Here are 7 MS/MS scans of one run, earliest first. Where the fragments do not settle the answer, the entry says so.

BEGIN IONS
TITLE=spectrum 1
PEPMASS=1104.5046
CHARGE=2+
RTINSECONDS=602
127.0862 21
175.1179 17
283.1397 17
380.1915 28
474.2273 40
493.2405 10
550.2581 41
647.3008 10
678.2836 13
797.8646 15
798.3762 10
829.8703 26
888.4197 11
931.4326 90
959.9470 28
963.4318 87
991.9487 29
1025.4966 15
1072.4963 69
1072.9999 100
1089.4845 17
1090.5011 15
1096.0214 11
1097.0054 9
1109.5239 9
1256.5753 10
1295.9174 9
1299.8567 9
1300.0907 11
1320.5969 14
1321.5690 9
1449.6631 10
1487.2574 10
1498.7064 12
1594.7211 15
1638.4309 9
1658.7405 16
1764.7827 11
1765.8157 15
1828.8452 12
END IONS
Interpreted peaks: 127.0862 a2, 175.1179 y1, 283.1397 b4, 380.1915 b5, 474.2273 y4, 493.2405 b6, 550.2581 b7, 678.2836 y6, 829.8703 y17(2+), 888.4197 b11, 931.4326 y20-CH4SO(2+), 959.9470 y21-CH4SO(2+), 963.4318 y20(2+), 991.9487 y21(2+), 1025.4966 y10-CH4SO, 1072.4963 precursor-CH4SO(2+), 1072.9999 precursor-CH4SO(2+)+i, 1089.4845 y10, 1256.5753 y13-CH4SO, 1320.5969 y13, 1658.7405 y17
Assignment: GPAGPP[Oxidation]GPP[Oxidation]GASGSP[Oxidation]GLQGM[Oxidation]P[Oxidation]GER, 35%; or none of these, 65%

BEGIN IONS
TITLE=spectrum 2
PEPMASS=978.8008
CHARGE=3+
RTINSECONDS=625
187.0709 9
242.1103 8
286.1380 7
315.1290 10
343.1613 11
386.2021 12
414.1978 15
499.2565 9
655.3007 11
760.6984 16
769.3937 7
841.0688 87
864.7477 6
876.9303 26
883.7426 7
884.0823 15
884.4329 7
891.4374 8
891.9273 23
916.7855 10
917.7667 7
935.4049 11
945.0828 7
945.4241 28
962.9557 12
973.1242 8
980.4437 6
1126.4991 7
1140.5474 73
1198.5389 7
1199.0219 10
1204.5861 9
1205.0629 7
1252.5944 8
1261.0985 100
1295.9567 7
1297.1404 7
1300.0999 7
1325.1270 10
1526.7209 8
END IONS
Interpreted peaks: 187.0709 b2, 242.1103 internal-GAP[Oxidation], 286.1380 b3, 343.1613 b4, 386.2021 a5, 414.1978 b5, 655.3007 b8, 769.3937 y16(2+), 876.9303 y19(2+), 962.9557 y21(2+), 973.1242 precursor-NH3(3+), 1140.5474 y25(2+), 1204.5861 y27(2+), 1252.5944 y28-NH3(2+), 1261.0985 y28(2+), 1325.1270 y30(2+)
Assignment: GEVGAP[Oxidation]GAP[Oxidation]GGKGDSGAP[Oxidation]GERGPP[Oxidation]GTAGIP[Oxidation]GAR, 35%; or none of these, 65%

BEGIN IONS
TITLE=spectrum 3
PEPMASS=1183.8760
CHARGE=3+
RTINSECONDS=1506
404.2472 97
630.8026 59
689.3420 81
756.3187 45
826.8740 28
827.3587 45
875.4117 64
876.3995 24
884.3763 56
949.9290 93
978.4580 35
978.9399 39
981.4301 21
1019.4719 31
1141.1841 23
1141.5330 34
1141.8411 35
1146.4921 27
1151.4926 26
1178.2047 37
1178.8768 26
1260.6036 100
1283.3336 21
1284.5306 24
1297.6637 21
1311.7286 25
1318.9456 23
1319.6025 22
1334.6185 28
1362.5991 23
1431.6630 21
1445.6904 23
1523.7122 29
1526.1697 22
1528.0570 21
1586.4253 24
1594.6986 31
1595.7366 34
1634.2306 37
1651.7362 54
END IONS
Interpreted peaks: 404.2472 y4, 689.3420 y7, 756.3187 b8, 827.3587 b9, 875.4117 y9, 884.3763 b10, 949.9290 y20(2+), 978.4580 y21(2+), 981.4301 b11, 1141.1841 y37(3+), 1151.4926 b13, 1178.2047 precursor-NH3(3+), 1319.6025 b15, 1523.7122 b17, 1594.6986 b18, 1651.7362 b19
Assignment: GAP[Oxidation]GDRGEAGPP[Oxidation]GPAGFAGP[Oxidation]P[Oxidation]GADGQP[Oxidation]GAKGEP[Oxidation]GDTGVK, 35%; or none of these, 65%

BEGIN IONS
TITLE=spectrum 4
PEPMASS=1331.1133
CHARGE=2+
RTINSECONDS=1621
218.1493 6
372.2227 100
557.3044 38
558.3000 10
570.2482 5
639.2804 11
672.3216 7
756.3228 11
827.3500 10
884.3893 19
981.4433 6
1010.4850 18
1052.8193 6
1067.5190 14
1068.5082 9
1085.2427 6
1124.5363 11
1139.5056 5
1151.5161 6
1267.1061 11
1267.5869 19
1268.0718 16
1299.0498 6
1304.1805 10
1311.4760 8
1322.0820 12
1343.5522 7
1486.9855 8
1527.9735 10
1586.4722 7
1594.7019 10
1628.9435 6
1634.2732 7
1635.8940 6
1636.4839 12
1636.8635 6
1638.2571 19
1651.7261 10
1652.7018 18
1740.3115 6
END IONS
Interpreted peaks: 218.1493 y2, 372.2227 y4, 557.3044 y6, 672.3216 y7, 756.3228 b8, 827.3500 b9, 884.3893 b10, 981.4433 b11, 1010.4850 y11, 1067.5190 y12, 1124.5363 y25(2+), 1151.5161 b13, 1267.1061 y28(2+), 1267.5869 y14-H2O, 1594.7019 b18, 1651.7261 b19
Assignment: GAP[Oxidation]GDRGEAGPP[Oxidation]GPAGFAGPP[Oxidation]GADGQPGAK, 35%; or none of these, 65%

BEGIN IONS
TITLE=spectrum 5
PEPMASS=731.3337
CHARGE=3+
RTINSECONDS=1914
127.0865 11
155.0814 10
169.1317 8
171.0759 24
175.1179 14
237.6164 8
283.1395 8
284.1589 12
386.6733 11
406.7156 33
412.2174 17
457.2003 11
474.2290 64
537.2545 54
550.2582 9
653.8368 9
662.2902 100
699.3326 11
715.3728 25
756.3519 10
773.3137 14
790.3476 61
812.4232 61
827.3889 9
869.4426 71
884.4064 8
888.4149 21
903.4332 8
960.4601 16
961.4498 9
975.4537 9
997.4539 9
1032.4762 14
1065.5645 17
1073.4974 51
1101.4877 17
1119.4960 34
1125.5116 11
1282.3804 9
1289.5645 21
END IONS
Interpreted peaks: 127.0865 a2, 155.0814 b2, 171.0759 internal-P[Oxidation]G, 175.1179 y1, 237.6164 y4(2+), 283.1395 b4, 284.1589 internal-P[Oxidation]GL, 386.6733 y7-H2O(2+), 412.2174 internal-P[Oxidation]GLQ, 457.2003 y4-NH3, 474.2290 y4, 537.2545 y10(2+), 550.2582 b7, 662.2902 y6, 773.3137 y7-NH3, 790.3476 y7, 888.4149 b11, 903.4332 y8, 960.4601 y9, 975.4537 b12, 1032.4762 b13, 1073.4974 y10, 1101.4877 b14-H2O, 1119.4960 b14, 1289.5645 b16
Assignment: GPAGPP[Oxidation]GPP[Oxidation]GASGSP[Oxidation]GLQGMP[Oxidation]GER, 60%; or none of these, 40%

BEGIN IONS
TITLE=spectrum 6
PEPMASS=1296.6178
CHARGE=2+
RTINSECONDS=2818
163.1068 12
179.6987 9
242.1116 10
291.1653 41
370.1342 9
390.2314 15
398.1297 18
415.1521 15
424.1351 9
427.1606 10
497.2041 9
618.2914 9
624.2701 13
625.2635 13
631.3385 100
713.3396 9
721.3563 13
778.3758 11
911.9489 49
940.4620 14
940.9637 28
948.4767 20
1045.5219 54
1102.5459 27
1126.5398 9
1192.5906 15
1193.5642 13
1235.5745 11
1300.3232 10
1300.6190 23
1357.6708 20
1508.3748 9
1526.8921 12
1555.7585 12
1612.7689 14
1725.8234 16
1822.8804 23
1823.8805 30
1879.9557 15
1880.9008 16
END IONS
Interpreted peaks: none made
Assignment: not identified

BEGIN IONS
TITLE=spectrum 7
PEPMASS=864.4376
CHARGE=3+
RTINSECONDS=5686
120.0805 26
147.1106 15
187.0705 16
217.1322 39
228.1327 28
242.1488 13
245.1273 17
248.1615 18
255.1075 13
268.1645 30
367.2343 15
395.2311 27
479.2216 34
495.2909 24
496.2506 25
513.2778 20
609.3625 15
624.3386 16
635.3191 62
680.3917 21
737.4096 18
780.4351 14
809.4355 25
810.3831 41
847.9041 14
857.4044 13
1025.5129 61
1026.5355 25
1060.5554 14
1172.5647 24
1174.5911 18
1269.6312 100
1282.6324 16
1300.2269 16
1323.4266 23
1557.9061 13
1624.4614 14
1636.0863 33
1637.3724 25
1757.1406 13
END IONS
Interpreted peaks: 120.0805 imm F, 147.1106 y1, 187.0705 internal-EG, 217.1322 internal-PF-CO, 228.1327 internal-VQ, 245.1273 internal-PF, 248.1615 y2, 268.1645 internal-LPG, 367.2343 internal-PGLV, 395.2311 y3, 495.2909 internal-PGLVQ, 496.2506 b5-NH3, 513.2778 b5, 609.3625 y5, 635.3191 y11(2+), 680.3917 y6, 780.4351 b8, 809.4355 y7, 847.9041 y15-H2O(2+), 1025.5129 y9, 1172.5647 y10, 1269.6312 y11
Assignment: GARN[Deamidated]LPGLVQEGEPFSEEATLFTK, 55%; or GAR[Deamidated]NLPGLVQEGEPFSEEATLFTK, 25%; or none of these, 20%
The peaks do not settle the modification site.

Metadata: Digestion was done with trypsin. MS instrument: LTQ Orbitrap Velos.